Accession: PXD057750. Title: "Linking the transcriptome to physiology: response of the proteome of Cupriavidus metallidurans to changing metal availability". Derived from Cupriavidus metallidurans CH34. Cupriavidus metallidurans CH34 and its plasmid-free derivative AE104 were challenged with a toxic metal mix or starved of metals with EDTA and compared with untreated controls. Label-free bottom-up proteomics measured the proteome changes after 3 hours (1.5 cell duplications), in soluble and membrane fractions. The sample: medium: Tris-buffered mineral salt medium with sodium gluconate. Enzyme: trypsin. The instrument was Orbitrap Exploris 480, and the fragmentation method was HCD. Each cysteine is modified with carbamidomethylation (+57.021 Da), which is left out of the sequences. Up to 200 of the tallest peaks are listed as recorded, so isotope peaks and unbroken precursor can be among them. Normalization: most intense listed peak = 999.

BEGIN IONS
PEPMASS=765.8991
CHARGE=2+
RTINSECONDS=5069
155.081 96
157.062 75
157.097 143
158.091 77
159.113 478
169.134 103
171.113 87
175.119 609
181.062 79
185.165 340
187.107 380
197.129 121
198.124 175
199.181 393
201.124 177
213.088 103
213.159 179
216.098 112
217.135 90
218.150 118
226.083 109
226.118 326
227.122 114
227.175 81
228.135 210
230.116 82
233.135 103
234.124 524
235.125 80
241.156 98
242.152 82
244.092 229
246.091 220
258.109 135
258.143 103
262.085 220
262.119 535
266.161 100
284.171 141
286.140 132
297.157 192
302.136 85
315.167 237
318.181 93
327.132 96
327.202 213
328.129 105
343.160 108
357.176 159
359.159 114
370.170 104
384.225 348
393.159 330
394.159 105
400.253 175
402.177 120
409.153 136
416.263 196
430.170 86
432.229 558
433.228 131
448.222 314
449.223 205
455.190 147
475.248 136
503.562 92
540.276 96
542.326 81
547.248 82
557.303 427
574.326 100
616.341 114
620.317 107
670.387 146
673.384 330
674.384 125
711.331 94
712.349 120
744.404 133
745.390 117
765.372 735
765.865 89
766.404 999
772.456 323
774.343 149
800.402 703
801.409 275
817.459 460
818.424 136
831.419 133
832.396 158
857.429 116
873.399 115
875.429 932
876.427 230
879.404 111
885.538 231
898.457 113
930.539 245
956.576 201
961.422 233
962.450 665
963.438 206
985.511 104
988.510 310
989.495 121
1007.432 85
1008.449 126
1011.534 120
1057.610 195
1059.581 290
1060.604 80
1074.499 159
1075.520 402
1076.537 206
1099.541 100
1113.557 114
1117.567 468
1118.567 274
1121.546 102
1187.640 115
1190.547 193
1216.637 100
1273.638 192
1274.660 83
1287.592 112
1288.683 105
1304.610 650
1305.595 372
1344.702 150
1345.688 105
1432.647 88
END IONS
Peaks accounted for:
* 175.12 = y1 +R
* 416.26 = y4 +AGI
* 616.34 = y6 +AE
* 818.42 = y7 +W(ox)
* 875.43 = y8 +G
* 988.51 = y9 +L
* 1117.57 = y10 +E
* 1216.64 = y11 +V
* 1273.64 = y12 +G
* 1344.70 = y13 +A
* 187.11 = b2 +SV
* 258.14 = b3 +A
* 315.17 = b4 +G
* 158.09 = y1-NH3
* 800.40 = y7-H2O
* 857.43 = y8-H2O
* 1099.54 = y10-H2O
* 297.16 = b4-H2O
* 159.11 = a2
* 228.14 = int. VAG
* 242.15 = int. AGI
* 258.11 = int. EAG
* 286.14 = int. GVE
* 327.20 = int. VAGV
* 357.18 = int. AGVE
* 801.41 = y7-H2O M+1
* 876.43 = y8 M+1
* 1118.57 = y10 M+1
Leading candidate: SVAGVELGW(ox)AEAGIR 90%
Modifications: oxidation on W9
Formula: C67H107N19O22
Calculated mass: 1529.7838 Da
Mass error: -0.1 ppm
Bond coverage: 10 of 14
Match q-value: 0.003
Taxon: Cupriavidus metallidurans